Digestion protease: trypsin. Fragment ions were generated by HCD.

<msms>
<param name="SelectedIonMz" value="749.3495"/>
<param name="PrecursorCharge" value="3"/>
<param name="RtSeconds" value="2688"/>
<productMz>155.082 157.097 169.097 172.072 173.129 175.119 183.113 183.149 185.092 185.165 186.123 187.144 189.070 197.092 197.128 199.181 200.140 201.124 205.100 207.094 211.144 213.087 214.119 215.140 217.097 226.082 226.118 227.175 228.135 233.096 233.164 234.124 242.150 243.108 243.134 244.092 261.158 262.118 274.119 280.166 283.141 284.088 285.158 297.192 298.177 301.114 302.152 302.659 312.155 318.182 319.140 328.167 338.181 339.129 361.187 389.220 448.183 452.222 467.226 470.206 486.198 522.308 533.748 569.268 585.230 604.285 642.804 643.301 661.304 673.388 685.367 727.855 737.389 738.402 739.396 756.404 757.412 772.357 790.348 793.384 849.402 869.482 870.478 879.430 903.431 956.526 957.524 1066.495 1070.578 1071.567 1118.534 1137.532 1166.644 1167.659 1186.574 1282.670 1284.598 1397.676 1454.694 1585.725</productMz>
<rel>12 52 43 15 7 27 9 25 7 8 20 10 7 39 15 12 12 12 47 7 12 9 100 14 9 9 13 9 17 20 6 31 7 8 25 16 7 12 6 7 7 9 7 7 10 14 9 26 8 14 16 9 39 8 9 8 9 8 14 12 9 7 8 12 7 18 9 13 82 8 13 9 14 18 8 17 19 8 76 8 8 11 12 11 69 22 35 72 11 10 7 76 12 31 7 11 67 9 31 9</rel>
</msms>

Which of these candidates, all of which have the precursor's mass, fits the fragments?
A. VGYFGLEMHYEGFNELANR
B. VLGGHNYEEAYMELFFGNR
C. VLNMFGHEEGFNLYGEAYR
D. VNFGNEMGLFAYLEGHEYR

Answer: D
In terms of matched b and y ions, the counts are 3 for A, 1 for B, 2 for C and 21 for D.

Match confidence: 99%
Assignments:
172.072,internal GN
175.119,y1
186.123,a2
189.070,internal MG
197.092,b2-NH3
214.119,b2
215.140,internal LE-CO
226.082,internal NE-H2O
233.164,internal LF-CO
234.124,internal NF-CO
243.134,internal LE
244.092,internal NE
261.158,internal LF
262.118,internal NF
301.114,internal GNE
302.152,internal MGL
318.182,internal GLF
319.140,internal NFG
338.181,y2
361.187,b3
389.220,internal GLFA
448.183,internal FGNE
452.222,y7^2+
467.226,y3
533.748,y8^2+
569.268,y9^2+
604.285,y4
642.804,y10^2+
643.301,y5-H2O
661.304,b6
727.855,y12^2+
790.348,y6
793.384,y13^2+
903.431,y7
1066.495,y8
1137.532,y9
1284.598,y10
1397.676,y11
1454.694,y12
1585.725,b14